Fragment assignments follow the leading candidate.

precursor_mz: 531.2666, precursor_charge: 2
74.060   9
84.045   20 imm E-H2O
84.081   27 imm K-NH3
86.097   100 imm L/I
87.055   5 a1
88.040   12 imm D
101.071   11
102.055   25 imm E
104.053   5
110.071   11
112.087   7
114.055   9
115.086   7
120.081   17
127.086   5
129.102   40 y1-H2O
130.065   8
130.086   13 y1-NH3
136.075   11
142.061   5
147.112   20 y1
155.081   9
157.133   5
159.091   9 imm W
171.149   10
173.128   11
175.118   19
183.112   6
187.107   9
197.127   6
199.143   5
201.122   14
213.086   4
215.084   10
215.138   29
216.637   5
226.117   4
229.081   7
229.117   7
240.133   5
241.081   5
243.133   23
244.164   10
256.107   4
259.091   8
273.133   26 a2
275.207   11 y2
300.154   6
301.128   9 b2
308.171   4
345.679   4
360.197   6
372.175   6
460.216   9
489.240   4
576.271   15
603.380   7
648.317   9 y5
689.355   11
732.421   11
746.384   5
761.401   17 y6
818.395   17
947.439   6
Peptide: NWIEDEKK
Probability: 0.75
Not ruled out: IEELSEANR isolated at M+1 (prob. 0.10)
The fragments do not clearly separate these candidates.
Observed mass: 1060.519 Da

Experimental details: The sample is from Sparus aurata. The sample: material: skin mucus; treatment: hypoxia. Proteolysis: trypsin. Data were collected on Q Exactive.